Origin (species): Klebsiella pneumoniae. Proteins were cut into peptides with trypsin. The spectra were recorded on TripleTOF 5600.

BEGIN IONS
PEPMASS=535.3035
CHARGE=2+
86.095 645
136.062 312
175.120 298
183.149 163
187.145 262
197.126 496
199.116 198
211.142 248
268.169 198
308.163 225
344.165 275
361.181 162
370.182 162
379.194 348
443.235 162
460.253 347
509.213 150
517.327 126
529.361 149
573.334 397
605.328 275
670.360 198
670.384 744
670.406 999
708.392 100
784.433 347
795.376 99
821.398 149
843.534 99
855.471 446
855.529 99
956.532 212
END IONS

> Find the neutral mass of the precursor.
The calculation (m/z − 1.00728) × 2 returns 1068.592 Da.

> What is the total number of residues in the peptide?
Residues: 10.

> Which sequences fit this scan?
LTANPLVADR [very high]

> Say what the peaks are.
mz,ion
86.095,imm L/I
175.120,y1
187.145,a2
197.126,b2-H2O
268.169,b3-H2O
361.181,y3
460.253,y4
573.334,y5
670.384,y6
784.433,y7
855.471,y8
956.532,y9

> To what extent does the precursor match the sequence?
The m/z calculates to 535.3037, so the error is -0.3 ppm.